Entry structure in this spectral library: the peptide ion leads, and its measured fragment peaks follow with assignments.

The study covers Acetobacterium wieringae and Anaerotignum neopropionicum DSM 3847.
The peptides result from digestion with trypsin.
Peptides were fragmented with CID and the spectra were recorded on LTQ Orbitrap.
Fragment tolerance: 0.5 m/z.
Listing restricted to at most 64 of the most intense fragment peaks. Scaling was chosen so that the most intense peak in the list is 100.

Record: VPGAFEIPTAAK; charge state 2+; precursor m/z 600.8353
197.16 1
226.03 5 a3
289.06 1
297.25 4 a4
325.11 4 b4
341.30 1
345.00 1
373.14 4 y4-NH3
390.33 1
444.44 2
454.32 1
456.10 3
469.23 3 y5-H2O
472.34 3 b5
484.33 2
487.34 16 y5
488.50 1 y5+i
502.34 2
542.25 2 y11-H2O²⁺
551.51 100 y11²⁺
552.86 1
556.43 3
557.44 1
579.00 1
582.29 2
583.19 2
587.52 1
588.61 1
591.79 5 parent-H2O²⁺
592.61 2
615.36 4
711.48 1
714.32 6 b7
715.48 1 b7+i
729.34 13 y7
730.45 3 y7+i
876.41 26 y8
877.50 6 y8+i
894.50 1
947.49 4 y9
955.61 1
973.59 2
983.35 2
1004.46 18 y10
1005.55 4 y10+i
1054.55 4 b11
1101.85 2
Confidence: 99%

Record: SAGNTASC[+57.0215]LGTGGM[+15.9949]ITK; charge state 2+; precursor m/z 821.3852
248.18 5 y2
378.00 5
413.44 5
431.07 4 b5
467.30 6
484.32 11 b6-H2O
485.33 9
501.95 6 b6
554.26 4
565.23 9 y5
571.30 7 b7-H2O
572.28 10 b7-NH3
591.06 5
622.43 36 y6
678.72 4
687.34 11
705.32 17 y7-H2O
706.38 6
714.12 6
716.47 7
723.25 25 y7
724.37 4 y7+i
732.33 7 b8-NH3
733.47 21 y15-H2O²⁺
736.33 4
742.31 22 y15²⁺
762.40 6 y8-H2O
771.34 6
780.44 100 y8
785.69 5
788.06 9
789.45 21
790.42 5
794.43 9
803.59 67
812.48 43 parent-H2O²⁺
826.39 4
827.29 5
844.33 14 b9-H2O
845.42 22 b9-NH3
862.44 8 b9
867.16 4
893.33 26 y9
901.36 6 b10-H2O
919.26 4 b10
984.17 6
985.41 4
1002.44 10 b11-H2O
1003.39 5
1020.39 8 b11
1035.68 4
1053.40 36 y10
1059.33 5 b12-H2O
1076.88 7
1122.41 8 y11-H2O
1140.51 89 y11
1193.32 5
1211.42 36 y12
1263.43 6 b14-H2O
1312.55 18 y13
1376.50 10 b15-H2O
1394.33 9 b15
1477.50 9 b16-H2O
1495.52 9 b16
Confidence: 99%

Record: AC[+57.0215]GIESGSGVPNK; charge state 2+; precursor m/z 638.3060
212.23 3
215.11 5
232.16 4 b2
276.01 4
288.85 6
331.28 4
340.30 5 y3-H2O
341.46 7
358.29 87 y3
359.18 5 y3+i
374.22 10 a4
377.28 6
401.82 11
448.40 17
454.64 3
457.31 4 y4
464.47 3
485.29 3
493.79 7
494.56 13 y10²⁺
497.53 3
513.33 4 b5-H2O
514.28 10 y5
522.49 3
531.19 11 b5
535.65 6
536.43 5
544.91 7
546.06 3
565.62 4
572.88 3
581.96 6
583.35 4 y6-H2O
584.24 4
597.22 4
601.36 6 y6
602.58 6
605.18 3
618.51 3 b6
619.60 4
620.63 30
621.48 3
626.54 5
627.30 4
628.61 26
629.52 52 parent-H2O²⁺
658.43 8 y7
675.41 13 b7
744.83 7
745.59 30 y8
746.42 5 y8+i
762.46 29 b8
819.49 22 b9
874.56 42 y9
882.13 14
883.35 3
890.28 12
900.33 59 b10-H2O
901.53 6
918.29 100 b10
919.29 8 b10+i
987.39 11 y10
1044.54 25 y11
1061.69 8
Confidence: 99%

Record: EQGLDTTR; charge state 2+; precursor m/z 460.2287
239.82 5
258.28 6
276.23 18 y2
286.06 6
297.21 26 b3-H2O
298.25 7
327.22 6
346.68 7
374.86 17
376.79 5
377.41 43 y3
381.39 7
382.23 26
389.05 6
392.30 6
409.59 11
410.25 22 b4-H2O
416.41 24
418.46 9
428.22 11 b4
428.90 14
432.75 6
433.40 10
436.55 4
438.87 15
442.26 67
442.99 11
444.08 7
444.91 9
446.25 6
448.51 11
449.35 8
451.25 81 parent-H2O²⁺
452.06 4
453.65 18
454.34 5
474.49 7
492.26 100 y4
503.34 9
511.83 4
514.53 11
516.95 4
524.92 22
525.84 4
530.62 8
531.44 17
543.25 4 b5
546.38 6
558.34 4
563.92 11
567.72 6
570.35 15
574.69 4
605.54 5
615.88 9
626.25 15 b6-H2O
633.35 8
644.47 4
662.36 28 y6
675.40 6
691.34 4
703.46 4
709.15 5
772.54 9
Confidence: 99%